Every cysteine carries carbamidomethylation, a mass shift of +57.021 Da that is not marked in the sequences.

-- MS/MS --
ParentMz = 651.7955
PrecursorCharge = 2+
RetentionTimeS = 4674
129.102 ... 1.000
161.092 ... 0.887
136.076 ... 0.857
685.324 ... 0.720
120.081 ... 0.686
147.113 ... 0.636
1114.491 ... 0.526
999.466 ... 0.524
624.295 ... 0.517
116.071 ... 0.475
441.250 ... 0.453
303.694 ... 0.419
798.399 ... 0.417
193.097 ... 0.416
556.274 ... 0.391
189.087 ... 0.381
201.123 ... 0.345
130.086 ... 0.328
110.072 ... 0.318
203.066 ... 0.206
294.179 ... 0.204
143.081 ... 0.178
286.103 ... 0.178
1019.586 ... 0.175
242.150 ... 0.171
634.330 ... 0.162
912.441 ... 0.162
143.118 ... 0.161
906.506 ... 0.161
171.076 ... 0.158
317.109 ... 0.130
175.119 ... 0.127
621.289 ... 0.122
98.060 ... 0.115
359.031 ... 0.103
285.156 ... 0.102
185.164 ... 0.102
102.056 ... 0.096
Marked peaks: 102.056: imm(E); 120.081: imm(F); 129.102: y1-H2O; 130.086: y1-NH3; 147.113: y1; 161.092: a2; 171.076: b2-H2O; 189.087: b2; 203.066: internal SD; 286.103: b3-H2O; 294.179: y2; 317.109: internal DSN; 441.250: y3; 556.274: y4; 685.324: y5; 798.399: y6; 912.441: y7; 999.466: y8; 1114.491: y9
Candidate: TSDSNLEDFFK (0.99)
PTMs: none; Precursor mass error: -0.9 ppm; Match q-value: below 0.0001; Taxon: Streptococcus mutans

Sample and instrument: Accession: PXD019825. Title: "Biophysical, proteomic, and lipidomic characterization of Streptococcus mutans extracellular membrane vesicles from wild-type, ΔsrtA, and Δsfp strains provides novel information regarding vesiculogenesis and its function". Organism(s): Streptococcus mutans serotype C. Sample details: material: cytoplasmic membrane; medium: Terleckyj defined medium; genotype: sfp deletion. enzyme=trypsin. MS instrument: Q Exactive HF.